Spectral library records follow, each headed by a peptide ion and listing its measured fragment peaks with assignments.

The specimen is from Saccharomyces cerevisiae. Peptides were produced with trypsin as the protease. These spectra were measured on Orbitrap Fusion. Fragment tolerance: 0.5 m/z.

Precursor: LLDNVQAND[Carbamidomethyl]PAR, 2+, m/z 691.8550
199.2 ... 2; 227.2 ... 3 = b2; 228.1 ... 1; 230.2 ... 2
234.3 ... 2; 243.1 ... 1; 246.1 ... 1; 300.4 ... 2
322.1 ... 2; 325.2 ... 3; 327.2 ... 2; 329.2 ... 5
342.3 ... 7 = b3; 343.2 ... 29 = y3; 344.2 ... 5; 397.3 ... 4
411.3 ... 4; 425.2 ... 4; 439.2 ... 6 = b4-NH3; 440.2 ... 4
442.3 ... 7; 456.3 ... 5 = b4; 464.3 ... 4 = y8^2+; 510.3 ... 13
515.3 ... 28 = y4; 516.2 ... 7 = y4 iso1; 527.4 ... 10 = a5; 538.3 ... 26 = b5-NH3
544.3 ... 26; 555.4 ... 38 = b5; 556.3 ... 10 = b5 iso1; 577.1 ... 7
578.0 ... 9; 578.9 ... 10 = y10^2+; 629.4 ... 43 = y5; 638.7 ... 20
666.3 ... 20; 673.3 ... 28; 674.2 ... 34; 675.1 ... 24
683.4 ... 34; 700.4 ... 50 = y6; 701.4 ... 16 = y6 iso1; 737.5 ... 13 = b7-NH3
738.5 ... 5 = b7-NH3 iso1; 754.4 ... 11 = b7; 755.5 ... 3 = b7 iso1; 806.4 ... 2
811.5 ... 9 = y7-NH3; 812.5 ... 2 = y7-NH3 iso1; 828.5 ... 100 = y7; 829.5 ... 40 = y7 iso1
834.5 ... 3; 851.5 ... 7 = b8-NH3; 852.5 ... 3 = b8-NH3 iso1; 868.5 ... 5 = b8
869.6 ... 2 = b8 iso1; 895.5 ... 3; 910.5 ... 2; 915.8 ... 2
927.5 ... 14 = y8; 928.5 ... 6 = y8 iso1; 929.7 ... 2; 938.2 ... 2
979.8 ... 2; 1006.6 ... 2; 1007.6 ... 2; 1023.6 ... 13 = b9-NH3 or y9-H2O
1024.7 ... 5; 1040.6 ... 9 = b9; 1041.6 ... 15 = y9; 1042.7 ... 5 = y9 iso1
1137.7 ... 1; 1139.6 ... 2; 1140.6 ... 1; 1156.6 ... 19 = y10
1157.6 ... 9 = y10 iso1; 1191.7 ... 2; 1192.6 ... 1; 1208.7 ... 3 = b11
1209.7 ... 2 = b11 iso1; 1280.7 ... 2; 1281.8 ... 1
Reliability: 0.90